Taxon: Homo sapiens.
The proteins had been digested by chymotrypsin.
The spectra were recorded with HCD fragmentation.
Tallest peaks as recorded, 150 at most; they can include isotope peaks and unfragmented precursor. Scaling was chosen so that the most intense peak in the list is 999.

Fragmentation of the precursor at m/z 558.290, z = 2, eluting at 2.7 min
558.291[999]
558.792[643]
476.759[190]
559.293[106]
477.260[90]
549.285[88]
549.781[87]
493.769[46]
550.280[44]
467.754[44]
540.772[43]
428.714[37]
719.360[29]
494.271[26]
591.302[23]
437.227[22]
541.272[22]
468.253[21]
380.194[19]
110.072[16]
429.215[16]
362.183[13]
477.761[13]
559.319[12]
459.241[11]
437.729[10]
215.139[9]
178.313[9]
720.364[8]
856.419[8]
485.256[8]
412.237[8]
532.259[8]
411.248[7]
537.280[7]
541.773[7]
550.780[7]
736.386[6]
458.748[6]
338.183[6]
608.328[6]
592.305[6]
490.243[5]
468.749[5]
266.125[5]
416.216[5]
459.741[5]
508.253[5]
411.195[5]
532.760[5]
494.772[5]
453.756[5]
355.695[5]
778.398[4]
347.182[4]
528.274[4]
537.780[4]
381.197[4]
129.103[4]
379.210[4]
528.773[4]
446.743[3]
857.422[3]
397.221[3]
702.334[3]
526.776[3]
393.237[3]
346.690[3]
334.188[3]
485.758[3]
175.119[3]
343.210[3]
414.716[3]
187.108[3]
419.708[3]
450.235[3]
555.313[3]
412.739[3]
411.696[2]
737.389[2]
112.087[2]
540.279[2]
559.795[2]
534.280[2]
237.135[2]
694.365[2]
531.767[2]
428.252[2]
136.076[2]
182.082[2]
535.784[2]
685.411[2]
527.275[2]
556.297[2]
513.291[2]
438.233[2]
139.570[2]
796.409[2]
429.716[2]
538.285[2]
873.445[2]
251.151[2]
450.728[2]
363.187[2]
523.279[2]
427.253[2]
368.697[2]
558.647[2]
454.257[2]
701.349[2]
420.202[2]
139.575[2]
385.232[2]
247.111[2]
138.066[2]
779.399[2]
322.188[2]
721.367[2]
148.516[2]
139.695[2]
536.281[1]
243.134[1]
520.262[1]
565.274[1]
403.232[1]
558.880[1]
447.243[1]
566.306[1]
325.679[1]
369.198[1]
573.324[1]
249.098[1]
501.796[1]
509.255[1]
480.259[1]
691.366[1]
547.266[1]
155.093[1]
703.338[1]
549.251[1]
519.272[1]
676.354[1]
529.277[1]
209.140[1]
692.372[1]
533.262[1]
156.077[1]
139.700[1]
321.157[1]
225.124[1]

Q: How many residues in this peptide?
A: The peptide is 9 residues long.

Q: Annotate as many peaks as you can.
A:
p²⁺ 558.29
p²⁺ iso1 558.79
p²⁺ iso2 559.29
p-H2O²⁺ 549.29
y8²⁺ 493.77
b8²⁺ 467.75
y7-NH3²⁺ 428.71
y6-NH3 719.36
y8²⁺ iso1 494.27
y5-NH3 591.30
y7²⁺ 437.23
b8²⁺ iso1 468.25
b3 380.19
imm H 110.07
y7-NH3²⁺ iso1 429.22
b3-H2O 362.18
b8-NH3²⁺ 459.24
y7²⁺ iso1 437.73
a2 215.14
y6-NH3 iso1 720.36
y7-NH3 856.42
y8-NH3²⁺ 485.26
a5 537.28
y6 736.39
b8-H2O²⁺ 458.75
y2 338.18
y5 608.33
y5-NH3 iso1 592.31
b4-H2O 490.24
internal-HQ 266.13
b8-NH3²⁺ iso1 459.74
b4 508.25
y8²⁺ iso2 494.77
b7 778.40
b3 iso1 381.20
internal-LHQ 379.21
y7-NH3 iso1 857.42
y8-NH3²⁺ iso1 485.76
y6 iso1 737.39
imm R-NH3 112.09
p²⁺ iso3 559.80
y4-NH3 534.28
imm Y 136.08
y1 182.08
y7²⁺ iso2 438.23
y7-NH3²⁺ iso2 429.72
a5 iso1 538.29
y7 873.45
internal-LH 251.15
b3-H2O iso1 363.19
internal-GGRR 427.25
y6²⁺ 368.70
b7 iso1 779.40
y6-NH3 iso2 721.37
b2 243.13
b5 565.27
y6²⁺ iso1 369.20
b4 iso1 509.26
a4 480.26
b5-H2O 547.27
y2-NH3 321.16
b2-H2O 225.12

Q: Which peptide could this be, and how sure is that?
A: ELHQGGRRY 99%

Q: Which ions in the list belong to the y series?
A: y1, y2, y5, y6, y7 and y8.

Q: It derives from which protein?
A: Lysosomal alpha-glucosidase (GAA, P10253), residues 430 to 438.

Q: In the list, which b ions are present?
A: b2, b3, b4, b5, b7 and b8.